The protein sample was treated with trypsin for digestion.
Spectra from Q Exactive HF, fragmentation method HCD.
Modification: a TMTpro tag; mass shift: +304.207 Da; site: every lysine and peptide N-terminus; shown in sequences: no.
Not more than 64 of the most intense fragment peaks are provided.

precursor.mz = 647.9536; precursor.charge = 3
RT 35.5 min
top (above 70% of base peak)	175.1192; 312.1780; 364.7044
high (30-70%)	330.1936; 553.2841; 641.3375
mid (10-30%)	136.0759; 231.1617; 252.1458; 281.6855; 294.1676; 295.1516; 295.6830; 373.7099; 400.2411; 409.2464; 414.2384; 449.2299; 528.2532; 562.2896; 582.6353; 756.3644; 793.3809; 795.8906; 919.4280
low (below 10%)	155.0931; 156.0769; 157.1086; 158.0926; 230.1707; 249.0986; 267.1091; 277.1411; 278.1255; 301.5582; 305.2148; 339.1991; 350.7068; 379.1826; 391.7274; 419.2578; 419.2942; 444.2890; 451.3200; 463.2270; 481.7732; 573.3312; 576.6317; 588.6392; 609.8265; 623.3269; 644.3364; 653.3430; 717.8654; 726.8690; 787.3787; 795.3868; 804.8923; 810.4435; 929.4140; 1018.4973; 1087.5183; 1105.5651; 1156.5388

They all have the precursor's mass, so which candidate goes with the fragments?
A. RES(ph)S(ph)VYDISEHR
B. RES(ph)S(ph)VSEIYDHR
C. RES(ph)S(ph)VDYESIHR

RES(ph)S(ph)VYDISEHR, option A.

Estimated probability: 99%
Peak annotations:
175.1192	y1
312.1780	y2
528.2532	y4
641.3375	y5
756.3644	y6
919.4280	y7
1018.4973	y8
231.1617	b1²⁺
295.6830	b2²⁺
379.1826	b3²⁺
157.1086	y1-H2O
158.0926	y1-NH3
294.1676	y2-H2O
295.1516	y2-NH3
623.3269	y5-H2O
1087.5183	y9-H3PO4
573.3312	b2-NH3
330.1936	b3-H3PO4²⁺
463.2270	b5-H3PO4²⁺
249.0986	internal EH-H2O
267.1091	internal EH
136.0759	Imm-Y
305.2148	intact tag